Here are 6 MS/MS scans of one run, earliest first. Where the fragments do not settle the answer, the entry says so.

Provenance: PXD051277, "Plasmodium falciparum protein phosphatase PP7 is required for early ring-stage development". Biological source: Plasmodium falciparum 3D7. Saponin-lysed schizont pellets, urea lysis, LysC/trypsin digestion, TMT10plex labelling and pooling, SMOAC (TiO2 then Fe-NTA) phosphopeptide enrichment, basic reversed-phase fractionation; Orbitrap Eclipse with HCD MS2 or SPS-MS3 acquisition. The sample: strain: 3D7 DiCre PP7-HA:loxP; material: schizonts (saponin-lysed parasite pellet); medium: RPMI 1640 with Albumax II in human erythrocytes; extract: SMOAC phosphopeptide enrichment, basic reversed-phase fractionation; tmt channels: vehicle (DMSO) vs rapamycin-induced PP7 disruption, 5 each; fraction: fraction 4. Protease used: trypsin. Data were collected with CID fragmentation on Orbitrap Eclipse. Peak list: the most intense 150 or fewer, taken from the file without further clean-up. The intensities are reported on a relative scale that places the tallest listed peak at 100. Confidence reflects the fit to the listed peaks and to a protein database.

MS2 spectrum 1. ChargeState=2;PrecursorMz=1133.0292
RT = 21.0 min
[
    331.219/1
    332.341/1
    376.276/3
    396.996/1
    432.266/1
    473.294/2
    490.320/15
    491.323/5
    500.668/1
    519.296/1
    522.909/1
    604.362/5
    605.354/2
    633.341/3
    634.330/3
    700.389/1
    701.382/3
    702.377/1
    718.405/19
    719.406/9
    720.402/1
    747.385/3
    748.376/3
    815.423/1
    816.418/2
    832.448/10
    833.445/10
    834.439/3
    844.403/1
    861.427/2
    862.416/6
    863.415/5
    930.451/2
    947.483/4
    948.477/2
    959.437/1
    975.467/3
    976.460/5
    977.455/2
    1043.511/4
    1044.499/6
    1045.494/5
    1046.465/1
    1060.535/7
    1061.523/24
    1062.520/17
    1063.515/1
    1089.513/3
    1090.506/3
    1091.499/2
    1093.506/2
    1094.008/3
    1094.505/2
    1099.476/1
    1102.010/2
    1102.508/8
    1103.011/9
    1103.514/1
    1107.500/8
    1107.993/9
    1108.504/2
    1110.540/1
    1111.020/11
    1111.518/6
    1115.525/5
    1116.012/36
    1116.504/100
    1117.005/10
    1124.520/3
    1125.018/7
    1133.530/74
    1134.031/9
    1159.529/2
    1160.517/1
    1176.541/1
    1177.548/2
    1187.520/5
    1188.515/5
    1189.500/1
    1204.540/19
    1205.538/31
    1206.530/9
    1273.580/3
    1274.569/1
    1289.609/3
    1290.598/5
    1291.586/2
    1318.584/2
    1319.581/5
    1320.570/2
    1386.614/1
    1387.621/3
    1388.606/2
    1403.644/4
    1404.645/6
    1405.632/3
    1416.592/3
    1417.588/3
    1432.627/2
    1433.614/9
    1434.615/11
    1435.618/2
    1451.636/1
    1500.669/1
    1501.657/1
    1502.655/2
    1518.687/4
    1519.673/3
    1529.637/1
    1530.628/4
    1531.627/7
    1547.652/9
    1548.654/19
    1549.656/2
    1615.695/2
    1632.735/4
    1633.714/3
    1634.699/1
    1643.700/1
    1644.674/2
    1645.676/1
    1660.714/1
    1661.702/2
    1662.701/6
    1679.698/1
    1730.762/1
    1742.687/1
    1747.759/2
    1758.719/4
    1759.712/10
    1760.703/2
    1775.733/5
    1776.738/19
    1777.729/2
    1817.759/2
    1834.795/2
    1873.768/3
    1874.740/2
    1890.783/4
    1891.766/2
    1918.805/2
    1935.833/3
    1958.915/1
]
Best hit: [+229.1629]-TTSNNNNNDNN[+0.9840]NNNNK[+229.1629]
Assignment confidence: 0.95
Could also be: [+229.1629]-TTSNNNNNDNNN[+0.9840]NNNK[+229.1629] - 0.05
These differ only in where the modification sits.
Modifications: a TMT 6/10/11-plex tag on the N-terminus, deamidation on N11 and a TMT 6/10/11-plex tag on K16
Precursor mass error: +0.8 ppm
Bonds covered: 15 of 15
Assignments for the first candidate: 331.22 b_1, 376.28 y_1, 432.27 b_2, 473.29 y_2-NH3, 490.32 y_2, 491.32 y_2 isotope, 519.30 b_3, 604.36 y_3, 633.34 b_4, 701.38 y_4-NH3, 718.41 y_4, 719.41 y_4 isotope, 747.39 b_5, 815.42 y_5-NH3, 832.45 y_5, 833.45 y_5 isotope, 844.40 b_6-NH3, 861.43 b_6, 930.45 y_6-NH3, 947.48 y_6, 975.47 b_7, 1044.50 y_7-NH3, 1045.49 y_7-NH3 isotope, 1061.52 y_7, 1062.52 y_7 isotope, 1063.52 y_7 2nd isotope, 1089.51 b_8, 1124.52 prec-NH3²⁺, 1125.02 prec-NH3²⁺ isotope, 1159.53 y_8-NH3, 1176.54 y_8, 1187.52 b_9-NH3, 1188.52 b_9-NH3 isotope, 1204.54 b_9, 1290.60 y_9, 1318.58 b_10, 1386.61 y_10-H2O, 1404.65 y_10, 1416.59 b_11-NH3, 1417.59 b_11-NH3 isotope, 1433.61 b_11, 1434.62 b_11 isotope, 1435.62 b_11 2nd isotope, 1500.67 y_11-H2O, 1518.69 y_11, 1529.64 b_12-H2O, 1530.63 b_12-NH3, 1547.65 b_12, 1615.70 y_12-NH3, 1643.70 b_13-H2O, 1644.67 b_13-NH3, 1645.68 b_13-NH3 isotope, 1661.70 b_13, 1758.72 b_14-NH3, 1775.73 b_14

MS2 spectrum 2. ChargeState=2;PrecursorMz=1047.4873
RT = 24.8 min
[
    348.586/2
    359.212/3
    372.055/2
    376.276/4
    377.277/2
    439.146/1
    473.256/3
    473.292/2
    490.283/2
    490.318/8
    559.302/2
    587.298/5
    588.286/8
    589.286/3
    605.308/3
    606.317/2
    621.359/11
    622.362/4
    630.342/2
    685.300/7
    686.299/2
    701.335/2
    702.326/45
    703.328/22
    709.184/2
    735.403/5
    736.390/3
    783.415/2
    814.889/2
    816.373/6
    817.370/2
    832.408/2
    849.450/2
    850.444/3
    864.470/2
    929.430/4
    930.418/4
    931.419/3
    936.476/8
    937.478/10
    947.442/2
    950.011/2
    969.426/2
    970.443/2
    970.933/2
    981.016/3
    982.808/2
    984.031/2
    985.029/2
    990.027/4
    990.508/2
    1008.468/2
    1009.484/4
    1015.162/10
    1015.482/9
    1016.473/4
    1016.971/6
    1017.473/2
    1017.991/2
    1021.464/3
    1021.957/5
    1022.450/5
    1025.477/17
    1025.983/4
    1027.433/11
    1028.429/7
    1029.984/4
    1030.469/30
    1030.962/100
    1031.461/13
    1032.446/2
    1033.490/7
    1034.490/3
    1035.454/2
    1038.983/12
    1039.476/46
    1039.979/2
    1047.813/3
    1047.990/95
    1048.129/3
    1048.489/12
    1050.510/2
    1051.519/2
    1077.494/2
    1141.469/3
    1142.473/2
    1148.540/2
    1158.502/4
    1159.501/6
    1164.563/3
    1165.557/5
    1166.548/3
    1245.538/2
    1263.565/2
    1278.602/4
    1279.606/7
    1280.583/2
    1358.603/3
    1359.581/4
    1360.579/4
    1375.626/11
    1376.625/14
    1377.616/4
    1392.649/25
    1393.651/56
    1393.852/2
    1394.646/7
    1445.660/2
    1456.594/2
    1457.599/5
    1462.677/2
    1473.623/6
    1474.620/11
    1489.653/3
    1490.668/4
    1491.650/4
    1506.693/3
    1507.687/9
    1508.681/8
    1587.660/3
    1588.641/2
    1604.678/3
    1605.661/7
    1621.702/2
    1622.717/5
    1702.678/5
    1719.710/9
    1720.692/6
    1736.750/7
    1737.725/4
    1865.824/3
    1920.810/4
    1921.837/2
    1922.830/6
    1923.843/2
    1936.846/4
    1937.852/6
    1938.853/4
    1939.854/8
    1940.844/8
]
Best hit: [+229.1629]-ENNN[+0.9840]NNNNSNNMNK[+229.1629]
Assignment confidence: 0.90
Could also be: [+229.1629]-ENN[+0.9840]NNNNNSNNMNK[+229.1629] - 0.05
These differ only in where the modification sits.
Modifications: a TMT 6/10/11-plex tag on the N-terminus, deamidation on N4 and a TMT 6/10/11-plex tag on K14
Precursor mass error: +0.1 ppm
Bonds covered: 13 of 13
Assignments for the first candidate: 359.21 b_1, 376.28 y_1, 377.28 y_1 isotope, 473.26 b_2, 473.29 y_2-NH3, 490.32 y_2, 559.30 a_3, 587.30 b_3, 621.36 y_3, 622.36 y_3 isotope, 685.30 b_4-NH3, 686.30 b_4-NH3 isotope, 702.33 b_4, 703.33 b_4 isotope, 735.40 y_4, 816.37 b_5, 817.37 b_5 isotope, 832.41 y_5-NH3, 849.45 y_5, 930.42 b_6, 931.42 b_6 isotope, 936.48 y_6, 937.48 y_6 isotope, 1027.43 b_7-NH3, 1028.43 b_7-NH3 isotope, 1033.49 y_7-NH3, 1034.49 y_7-NH3 isotope, 1038.98 prec-NH3²⁺, 1050.51 y_7, 1051.52 y_7 isotope, 1141.47 b_8-NH3, 1142.47 b_8-NH3 isotope, 1158.50 b_8, 1159.50 b_8 isotope, 1164.56 y_8, 1245.54 b_9, 1278.60 y_9, 1359.58 b_10, 1360.58 b_10 isotope, 1375.63 y_10-NH3, 1376.63 y_10-NH3 isotope, 1392.65 y_10, 1456.59 b_11-NH3, 1473.62 b_11, 1489.65 y_11-H2O, 1490.67 y_11-NH3, 1507.69 y_11, 1508.68 y_11 isotope, 1604.68 b_12, 1621.70 y_12

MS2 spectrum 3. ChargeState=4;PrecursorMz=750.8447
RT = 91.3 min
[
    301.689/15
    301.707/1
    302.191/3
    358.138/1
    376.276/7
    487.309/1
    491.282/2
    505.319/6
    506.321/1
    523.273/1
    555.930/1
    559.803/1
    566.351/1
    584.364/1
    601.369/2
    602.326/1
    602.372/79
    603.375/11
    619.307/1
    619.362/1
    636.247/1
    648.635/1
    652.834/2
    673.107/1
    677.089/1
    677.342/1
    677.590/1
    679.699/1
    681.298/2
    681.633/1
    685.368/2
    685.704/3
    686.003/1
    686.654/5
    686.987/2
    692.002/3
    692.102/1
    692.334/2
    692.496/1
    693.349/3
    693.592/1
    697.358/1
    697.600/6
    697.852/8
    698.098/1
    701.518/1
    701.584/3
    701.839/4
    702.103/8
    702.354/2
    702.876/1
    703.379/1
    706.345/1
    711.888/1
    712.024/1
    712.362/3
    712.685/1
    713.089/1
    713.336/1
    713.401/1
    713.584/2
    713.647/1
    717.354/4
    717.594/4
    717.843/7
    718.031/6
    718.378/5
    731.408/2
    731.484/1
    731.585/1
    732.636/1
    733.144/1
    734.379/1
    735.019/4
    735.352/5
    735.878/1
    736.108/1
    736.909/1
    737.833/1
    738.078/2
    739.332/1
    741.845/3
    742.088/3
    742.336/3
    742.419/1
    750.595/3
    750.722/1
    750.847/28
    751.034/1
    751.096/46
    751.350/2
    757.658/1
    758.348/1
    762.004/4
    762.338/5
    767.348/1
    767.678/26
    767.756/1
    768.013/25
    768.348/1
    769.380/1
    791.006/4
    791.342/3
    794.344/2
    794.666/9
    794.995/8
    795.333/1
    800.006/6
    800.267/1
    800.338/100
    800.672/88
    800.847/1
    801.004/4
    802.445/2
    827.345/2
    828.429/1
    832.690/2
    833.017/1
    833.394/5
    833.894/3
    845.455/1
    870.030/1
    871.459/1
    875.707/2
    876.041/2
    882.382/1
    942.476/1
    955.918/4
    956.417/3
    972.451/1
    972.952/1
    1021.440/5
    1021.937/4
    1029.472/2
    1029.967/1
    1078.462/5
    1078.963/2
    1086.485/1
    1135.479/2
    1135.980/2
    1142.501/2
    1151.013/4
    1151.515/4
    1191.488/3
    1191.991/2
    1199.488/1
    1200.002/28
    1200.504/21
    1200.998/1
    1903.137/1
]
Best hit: [+229.1629]-NS[+79.9663]LK[+229.1629]S[+79.9663]RES[+79.9663]YFMNNEPEK[+229.1629]
Assignment confidence: 0.70
Could also be: [+229.1629]-NS[+79.9663]LK[+229.1629]S[+79.9663]RESY[+79.9663]FMNNEPEK[+229.1629] - 0.25
These differ only in where the modification sits.
Assignments for the first candidate: 301.69 y_3²⁺, 302.19 y_3²⁺ isotope, 358.14 NNE internal, 376.28 y_1, 487.31 y_2-H2O, 491.28 b_4²⁺, 505.32 y_2, 506.32 y_2 isotope, 584.36 y_3-H2O, 602.37 y_3, 603.38 y_3 isotope, 619.31 y_8²⁺, 652.83 b_6²⁺, 681.30 b_11³⁺, 681.63 b_11³⁺ isotope, 713.40 y_4-H2O, 717.35 b_7²⁺, 731.41 y_4, 750.85 prec⁴⁺, 751.10 prec⁴⁺ isotope, 751.35 prec⁴⁺ 2nd isotope, 800.34 b_14³⁺, 800.67 b_14³⁺ isotope, 801.00 b_14³⁺ 2nd isotope, 828.43 y_5-NH3, 832.69 b_15³⁺, 833.02 b_15³⁺ isotope, 833.39 b_9-H3PO4²⁺, 833.89 b_9-H3PO4²⁺ isotope, 845.46 y_5, 875.71 b_16³⁺, 876.04 b_16³⁺ isotope, 882.38 b_9²⁺, 942.48 y_6-NH3, 955.92 b_10²⁺, 956.42 b_10²⁺ isotope, 972.45 b_11-H3PO4²⁺, 972.95 b_11-H3PO4²⁺ isotope, 1021.44 b_11²⁺, 1021.94 b_11²⁺ isotope, 1029.47 b_12-H3PO4²⁺, 1029.97 b_12-H3PO4²⁺ isotope, 1078.46 b_12²⁺, 1078.96 b_12²⁺ isotope, 1086.49 b_13-H3PO4²⁺, 1135.48 b_13²⁺, 1135.98 b_13²⁺ isotope, 1151.01 b_14-H3PO4²⁺, 1151.52 b_14-H3PO4²⁺ isotope, 1191.49 b_14-NH3²⁺, 1191.99 b_14-NH3²⁺ isotope, 1200.00 b_14²⁺, 1200.50 b_14²⁺ isotope, 1201.00 b_14²⁺ 2nd isotope

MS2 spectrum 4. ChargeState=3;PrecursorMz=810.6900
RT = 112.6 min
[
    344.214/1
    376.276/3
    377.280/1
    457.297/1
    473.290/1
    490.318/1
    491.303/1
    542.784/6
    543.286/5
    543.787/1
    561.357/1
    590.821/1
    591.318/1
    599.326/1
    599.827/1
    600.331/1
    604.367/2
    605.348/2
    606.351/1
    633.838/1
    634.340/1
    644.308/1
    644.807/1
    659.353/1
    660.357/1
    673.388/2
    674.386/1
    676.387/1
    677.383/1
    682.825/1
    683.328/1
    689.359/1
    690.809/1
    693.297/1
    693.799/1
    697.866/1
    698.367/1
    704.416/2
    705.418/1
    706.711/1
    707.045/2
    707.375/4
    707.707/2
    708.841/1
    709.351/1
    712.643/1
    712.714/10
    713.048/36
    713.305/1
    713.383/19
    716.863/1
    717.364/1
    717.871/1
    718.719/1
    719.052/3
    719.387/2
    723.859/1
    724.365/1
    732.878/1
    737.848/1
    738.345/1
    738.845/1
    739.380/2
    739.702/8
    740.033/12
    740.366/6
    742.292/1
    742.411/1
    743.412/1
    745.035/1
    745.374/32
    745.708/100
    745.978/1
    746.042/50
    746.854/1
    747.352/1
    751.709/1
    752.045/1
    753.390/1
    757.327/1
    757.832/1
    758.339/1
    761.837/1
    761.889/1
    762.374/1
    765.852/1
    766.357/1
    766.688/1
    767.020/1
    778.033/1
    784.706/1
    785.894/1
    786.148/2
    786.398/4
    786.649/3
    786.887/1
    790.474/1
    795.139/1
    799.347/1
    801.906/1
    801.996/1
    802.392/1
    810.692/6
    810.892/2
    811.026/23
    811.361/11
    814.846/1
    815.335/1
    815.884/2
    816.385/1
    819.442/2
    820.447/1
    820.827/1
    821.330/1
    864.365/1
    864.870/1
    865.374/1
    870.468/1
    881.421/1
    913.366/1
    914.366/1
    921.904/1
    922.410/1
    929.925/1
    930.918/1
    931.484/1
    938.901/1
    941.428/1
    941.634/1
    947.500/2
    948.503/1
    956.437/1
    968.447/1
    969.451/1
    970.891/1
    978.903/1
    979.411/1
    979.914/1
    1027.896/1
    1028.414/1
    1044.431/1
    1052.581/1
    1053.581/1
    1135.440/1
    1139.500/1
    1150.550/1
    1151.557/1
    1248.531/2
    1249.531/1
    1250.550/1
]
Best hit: [+229.1629]-NLFS[+79.9663]S[+79.9663]QS[+79.9663]IHQDVNDK[+229.1629]
Assignment confidence: 0.90
Modifications: a TMT 6/10/11-plex tag on the N-terminus, phosphorylation on S4, phosphorylation on S5, phosphorylation on S7 and a TMT 6/10/11-plex tag on K15
Precursor mass error: +0.4 ppm
Bonds covered: 13 of 14
Assignments: 344.21 b_1, 376.28 y_1, 377.28 y_1 isotope, 457.30 b_2, 473.29 y_2-H2O, 491.30 y_2, 542.78 y_7²⁺, 543.29 y_7²⁺ isotope, 543.79 y_7²⁺ 2nd isotope, 599.33 y_8²⁺, 599.83 y_8²⁺ isotope, 600.33 y_8²⁺ 2nd isotope, 604.37 b_3, 605.35 y_3, 606.35 y_3 isotope, 633.84 y_9-H3PO4²⁺, 634.34 y_9-H3PO4²⁺ isotope, 673.39 b_4-H3PO4, 674.39 b_4-H3PO4 isotope, 682.83 y_9²⁺, 683.33 y_9²⁺ isotope, 693.30 b_9-H3PO4²⁺, 693.80 b_9-H3PO4²⁺ isotope, 697.87 y_10-H3PO4²⁺, 698.37 y_10-H3PO4²⁺ isotope, 704.42 y_4, 705.42 y_4 isotope, 737.85 y_10-H2O²⁺, 738.35 y_10-NH3²⁺, 738.85 y_10-NH3²⁺ isotope, 742.29 b_9²⁺, 746.85 y_10²⁺, 747.35 y_10²⁺ isotope, 757.33 b_10-H3PO4²⁺, 757.83 b_10-H3PO4²⁺ isotope, 758.34 b_10-H3PO4²⁺ 2nd isotope, 778.03 prec-H3PO4³⁺, 810.69 prec³⁺, 814.85 b_11-H3PO4²⁺, 819.44 y_5, 820.45 y_5 isotope, 864.87 y_12-H3PO4²⁺, 865.37 y_12-H3PO4²⁺ isotope, 913.37 b_12²⁺, 947.50 y_6, 948.50 y_6 isotope, 968.45 b_6-H3PO4, 969.45 b_6-H3PO4 isotope, 978.90 b_14-H3PO4²⁺, 1027.90 b_14²⁺, 1135.44 b_7-H3PO4, 1248.53 b_8-H3PO4, 1249.53 b_8-H3PO4 isotope

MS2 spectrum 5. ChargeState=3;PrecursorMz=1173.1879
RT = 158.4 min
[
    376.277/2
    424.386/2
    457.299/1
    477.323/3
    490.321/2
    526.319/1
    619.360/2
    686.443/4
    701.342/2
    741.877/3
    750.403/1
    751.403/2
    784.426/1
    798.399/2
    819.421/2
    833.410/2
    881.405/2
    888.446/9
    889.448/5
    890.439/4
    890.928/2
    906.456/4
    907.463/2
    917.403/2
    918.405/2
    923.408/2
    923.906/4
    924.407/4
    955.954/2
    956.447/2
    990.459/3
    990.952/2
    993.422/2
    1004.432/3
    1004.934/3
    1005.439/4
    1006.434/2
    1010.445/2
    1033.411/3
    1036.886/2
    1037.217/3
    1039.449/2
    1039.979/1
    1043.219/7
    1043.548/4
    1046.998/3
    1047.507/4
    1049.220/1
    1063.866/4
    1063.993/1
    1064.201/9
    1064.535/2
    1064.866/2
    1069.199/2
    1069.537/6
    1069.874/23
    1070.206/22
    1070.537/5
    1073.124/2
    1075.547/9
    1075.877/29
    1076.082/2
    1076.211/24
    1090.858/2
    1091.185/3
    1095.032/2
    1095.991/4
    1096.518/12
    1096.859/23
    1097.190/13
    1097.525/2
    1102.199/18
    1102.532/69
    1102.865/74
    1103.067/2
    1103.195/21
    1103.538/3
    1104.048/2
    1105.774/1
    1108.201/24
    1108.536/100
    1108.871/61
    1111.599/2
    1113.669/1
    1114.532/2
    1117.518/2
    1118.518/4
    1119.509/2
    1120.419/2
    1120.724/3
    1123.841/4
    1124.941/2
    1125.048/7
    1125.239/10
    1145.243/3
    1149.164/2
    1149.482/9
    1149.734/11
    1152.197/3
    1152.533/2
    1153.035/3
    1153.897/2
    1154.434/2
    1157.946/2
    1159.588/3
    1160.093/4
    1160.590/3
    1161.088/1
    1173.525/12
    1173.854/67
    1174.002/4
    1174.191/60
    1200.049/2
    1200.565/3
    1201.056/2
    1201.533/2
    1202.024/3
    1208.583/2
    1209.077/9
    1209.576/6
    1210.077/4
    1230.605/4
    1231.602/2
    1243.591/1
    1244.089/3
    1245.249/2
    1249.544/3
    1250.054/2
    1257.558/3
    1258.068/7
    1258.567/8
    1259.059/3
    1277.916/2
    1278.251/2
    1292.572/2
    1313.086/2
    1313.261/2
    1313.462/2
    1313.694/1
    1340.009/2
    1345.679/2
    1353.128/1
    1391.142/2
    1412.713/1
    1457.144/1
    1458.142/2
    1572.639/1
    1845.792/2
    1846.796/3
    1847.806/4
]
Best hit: [+229.1629]-NLS[+79.9663]QEENK[+229.1629]NS[+79.9663]NMS[+79.9663]LLLSS[+79.9663]MENK[+229.1629]
Assignment confidence: 0.85
Modifications: a TMT 6/10/11-plex tag on the N-terminus, phosphorylation on S3, a TMT 6/10/11-plex tag on K8, phosphorylation on S10, phosphorylation on S13, phosphorylation on S18 and a TMT 6/10/11-plex tag on K22
Precursor mass error: +2.5 ppm
Bonds covered: 12 of 21
Assignments: 376.28 y_1, 457.30 b_2, 490.32 y_2, 526.32 b_3-H3PO4, 619.36 y_3, 750.40 y_4, 798.40 b_9²⁺, 819.42 y_5-H3PO4, 881.41 b_5, 906.46 y_6-H3PO4, 907.46 y_6-H3PO4 isotope, 917.40 y_5, 918.41 y_5 isotope, 993.42 b_6-NH3, 1004.43 y_6, 1005.44 y_6 isotope, 1006.43 y_6 2nd isotope, 1010.45 b_6, 1117.52 y_7, 1208.58 b_16-H3PO4²⁺, 1230.61 y_8, 1231.60 y_8 isotope, 1257.56 b_16²⁺, 1258.07 b_16²⁺ isotope, 1258.57 b_16²⁺ 2nd isotope, 1259.06 b_16²⁺ 3rd isotope, 1292.57 b_17-NH3²⁺, 1412.71 y_10-H3PO4

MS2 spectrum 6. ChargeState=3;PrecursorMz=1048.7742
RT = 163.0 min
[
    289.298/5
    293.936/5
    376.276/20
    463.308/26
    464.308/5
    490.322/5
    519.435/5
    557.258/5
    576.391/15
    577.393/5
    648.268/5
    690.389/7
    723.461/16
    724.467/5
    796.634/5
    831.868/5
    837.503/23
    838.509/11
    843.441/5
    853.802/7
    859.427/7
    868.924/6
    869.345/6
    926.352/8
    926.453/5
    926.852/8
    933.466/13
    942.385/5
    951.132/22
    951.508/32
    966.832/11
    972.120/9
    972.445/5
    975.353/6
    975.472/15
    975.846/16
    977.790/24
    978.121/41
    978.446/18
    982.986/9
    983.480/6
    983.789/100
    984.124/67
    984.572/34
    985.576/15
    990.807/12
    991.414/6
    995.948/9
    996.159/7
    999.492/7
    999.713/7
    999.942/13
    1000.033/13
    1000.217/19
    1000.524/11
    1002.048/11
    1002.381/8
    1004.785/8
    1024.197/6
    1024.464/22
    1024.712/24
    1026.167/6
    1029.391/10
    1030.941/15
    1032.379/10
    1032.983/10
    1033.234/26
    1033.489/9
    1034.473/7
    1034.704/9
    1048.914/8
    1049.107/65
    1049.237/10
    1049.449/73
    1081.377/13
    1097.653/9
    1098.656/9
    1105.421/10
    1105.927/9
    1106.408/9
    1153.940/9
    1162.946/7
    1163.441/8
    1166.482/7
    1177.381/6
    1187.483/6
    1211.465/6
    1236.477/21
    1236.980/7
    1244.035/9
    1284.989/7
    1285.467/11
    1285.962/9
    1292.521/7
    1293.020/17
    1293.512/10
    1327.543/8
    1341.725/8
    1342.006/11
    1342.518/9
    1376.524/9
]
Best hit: [+229.1629]-YNNTHS[+79.9663]AS[+79.9663]ET[+79.9663]NDEDIFNFISK[+229.1629]
Assignment confidence: 0.90
Modifications: a TMT 6/10/11-plex tag on the N-terminus, phosphorylation on S6, phosphorylation on S8, phosphorylation on T10 and a TMT 6/10/11-plex tag on K21
Precursor mass error: +1.2 ppm
Bonds covered: 9 of 20
Assignments: 376.28 y_1, 463.31 y_2, 464.31 y_2 isotope, 576.39 y_3, 577.39 y_3 isotope, 648.27 b_9-H3PO4²⁺, 723.46 y_4, 724.47 y_4 isotope, 837.50 y_5, 838.51 y_5 isotope, 859.43 b_5, 984.57 y_6, 985.58 y_6 isotope, 999.49 b_7-H3PO4, 1097.65 y_7, 1098.66 y_7 isotope, 1105.42 b_16-H3PO4²⁺, 1105.93 b_16-H3PO4²⁺ isotope, 1166.48 b_8-H3PO4, 1292.52 b_19-H3PO4²⁺, 1293.02 b_19-H3PO4²⁺ isotope, 1293.51 b_19-H3PO4²⁺ 2nd isotope, 1327.54 y_20-H3PO4²⁺, 1341.73 y_9